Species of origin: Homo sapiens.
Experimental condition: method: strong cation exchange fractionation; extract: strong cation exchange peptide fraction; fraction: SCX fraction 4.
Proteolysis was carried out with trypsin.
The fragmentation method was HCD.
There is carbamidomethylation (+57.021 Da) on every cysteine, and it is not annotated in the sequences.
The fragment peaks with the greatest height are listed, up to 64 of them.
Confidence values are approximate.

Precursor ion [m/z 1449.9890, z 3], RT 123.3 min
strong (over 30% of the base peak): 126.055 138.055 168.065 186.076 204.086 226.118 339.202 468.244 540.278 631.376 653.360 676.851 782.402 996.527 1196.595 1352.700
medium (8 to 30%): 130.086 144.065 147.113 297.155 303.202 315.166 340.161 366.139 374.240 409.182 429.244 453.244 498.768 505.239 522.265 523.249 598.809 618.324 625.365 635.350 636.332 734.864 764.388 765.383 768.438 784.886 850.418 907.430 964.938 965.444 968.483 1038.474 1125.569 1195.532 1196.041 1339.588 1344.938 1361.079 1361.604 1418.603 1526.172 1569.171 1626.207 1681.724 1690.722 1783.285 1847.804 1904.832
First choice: LSNPQIEWQNSTIDSEDGEQFDNMTDGVAEPMHGSLAGVK as its M+1 isotope, probability 90%
Chemical formula: C183H280N50O69S2 | Calculated mass: 4345.9380 Da | Protein match: Activity-dependent neuroprotector homeobox protein (ADNP, Q9H2P0) | Position in protein: 1057-1096 | Neutral mass: 4346.945 Da (M+1 peak)
Interpreted peaks:
y1-NH3	130.086
y1	147.113
internal PQ	226.118
b3-H2O	297.155
y3	303.202
b3	315.166
internal PQI	339.202
internal NPQ	340.161
y4	374.240
internal NPQI	453.244
internal PQIE	468.244
y10^2	498.768
b5-H2O	522.265
b5-NH3	523.249
b5	540.278
y12^2	598.809
a6	625.365
y7	631.376
b6-H2O	635.350
b6-NH3	636.332
b6	653.360
y14^2	676.851
b7-H2O	764.388
b7-NH3	765.383
y8	768.438
b7	782.402
y16^2	784.886
y17^2	850.418
y18^2	907.430
y19^2	964.938
y19^2 isotope	965.444
b8	968.483
y10	996.527
y20^2	1038.474
y11	1125.569
y23^2	1195.532
y23^2 isotope	1196.041
y12	1196.595
y37^3	1344.938
y14	1352.700
y26^2	1361.079
y27^2	1418.603
y30^2	1569.171
y31^2	1626.207
y32-NH3^2	1681.724
y33^2	1783.285
y34^2	1847.804